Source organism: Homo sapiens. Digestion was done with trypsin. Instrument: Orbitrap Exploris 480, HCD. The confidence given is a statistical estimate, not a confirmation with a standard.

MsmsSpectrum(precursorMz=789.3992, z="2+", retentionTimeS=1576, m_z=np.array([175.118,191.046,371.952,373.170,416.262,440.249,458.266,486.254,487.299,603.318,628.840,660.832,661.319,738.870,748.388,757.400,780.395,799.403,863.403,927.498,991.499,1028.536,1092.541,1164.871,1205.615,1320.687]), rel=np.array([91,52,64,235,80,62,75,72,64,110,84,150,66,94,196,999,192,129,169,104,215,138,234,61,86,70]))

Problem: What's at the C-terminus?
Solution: Arginine (R)

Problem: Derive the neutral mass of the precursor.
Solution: 1576.784 Da; that is (m/z − 1.00728) times 2.

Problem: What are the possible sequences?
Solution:
#1 TGVDLTKDNM(+15.99)ALQR (confidence 99%)

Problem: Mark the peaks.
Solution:
mz,ion
175.12,y(1)
373.17,b(4)
416.26,y(3)
486.25,b(5)
487.30,y(4)
603.32,y(10)²⁺
660.83,y(11)²⁺
738.87,y(13)²⁺
748.39,y(6)
757.40,parent-CH4SO²⁺
780.40,parent-H2O²⁺
799.40,y(7)-CH4SO
863.40,y(7)
927.50,y(8)-CH4SO
991.50,y(8)
1092.54,y(9)
1205.62,y(10)